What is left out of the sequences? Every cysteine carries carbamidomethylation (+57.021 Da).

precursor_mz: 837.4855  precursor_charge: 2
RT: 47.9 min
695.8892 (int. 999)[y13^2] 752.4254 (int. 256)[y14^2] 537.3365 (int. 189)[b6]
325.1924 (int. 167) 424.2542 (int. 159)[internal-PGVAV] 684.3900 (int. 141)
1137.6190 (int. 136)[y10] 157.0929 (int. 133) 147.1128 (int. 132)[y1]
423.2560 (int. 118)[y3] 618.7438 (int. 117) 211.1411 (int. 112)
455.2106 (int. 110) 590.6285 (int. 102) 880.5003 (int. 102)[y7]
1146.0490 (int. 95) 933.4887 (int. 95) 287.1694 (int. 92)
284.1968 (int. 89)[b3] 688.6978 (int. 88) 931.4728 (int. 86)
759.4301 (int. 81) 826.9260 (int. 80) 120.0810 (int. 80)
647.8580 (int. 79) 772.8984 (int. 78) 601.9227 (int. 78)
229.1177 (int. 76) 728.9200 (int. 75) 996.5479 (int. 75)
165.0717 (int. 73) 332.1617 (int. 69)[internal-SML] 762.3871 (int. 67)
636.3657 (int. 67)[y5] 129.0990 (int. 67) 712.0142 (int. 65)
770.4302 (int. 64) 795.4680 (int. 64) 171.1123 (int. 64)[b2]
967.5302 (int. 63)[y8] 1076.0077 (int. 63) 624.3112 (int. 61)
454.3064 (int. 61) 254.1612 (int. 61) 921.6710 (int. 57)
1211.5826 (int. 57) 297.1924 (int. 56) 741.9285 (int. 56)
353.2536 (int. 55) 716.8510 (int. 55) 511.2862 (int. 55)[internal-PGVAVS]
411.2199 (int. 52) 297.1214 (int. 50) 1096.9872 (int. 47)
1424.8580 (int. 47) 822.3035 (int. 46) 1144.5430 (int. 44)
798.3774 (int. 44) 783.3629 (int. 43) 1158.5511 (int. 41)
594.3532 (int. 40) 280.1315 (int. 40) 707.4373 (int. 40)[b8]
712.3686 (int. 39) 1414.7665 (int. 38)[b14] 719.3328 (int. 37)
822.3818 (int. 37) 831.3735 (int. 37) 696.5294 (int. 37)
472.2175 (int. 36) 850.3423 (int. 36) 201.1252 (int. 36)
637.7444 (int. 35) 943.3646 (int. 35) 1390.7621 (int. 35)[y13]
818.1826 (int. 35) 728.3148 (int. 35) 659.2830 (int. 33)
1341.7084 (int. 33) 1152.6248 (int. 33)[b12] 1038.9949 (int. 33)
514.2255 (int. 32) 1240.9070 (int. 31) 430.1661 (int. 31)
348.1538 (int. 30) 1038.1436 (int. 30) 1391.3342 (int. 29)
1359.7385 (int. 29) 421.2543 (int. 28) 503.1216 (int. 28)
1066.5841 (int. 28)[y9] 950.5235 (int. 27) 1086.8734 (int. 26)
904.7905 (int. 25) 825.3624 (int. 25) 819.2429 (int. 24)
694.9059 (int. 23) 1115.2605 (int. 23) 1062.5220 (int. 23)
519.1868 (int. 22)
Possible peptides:
  VALPGVAVSMLNVYLK (confidence 99%)
Mods: none; Calculated mass: 1672.9586 Da; Mass error: -1.3 ppm; Share of listed intensity explained: 37%; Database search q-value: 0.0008; Termini: one end was not made by the enzyme; Order taken from the database: V1-A2, P4-V6, M10-L11

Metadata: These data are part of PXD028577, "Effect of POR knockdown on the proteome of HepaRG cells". This sample is of Homo sapiens origin. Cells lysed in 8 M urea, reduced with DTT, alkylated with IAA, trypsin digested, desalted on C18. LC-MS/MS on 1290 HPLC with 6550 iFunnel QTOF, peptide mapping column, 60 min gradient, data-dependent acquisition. Sample conditions: strain: HepaRG; material: differentiated HepaRG cells. The digestion used trypsin. The measurements were made on 6550 iFunnel Q-TOF LC/MS.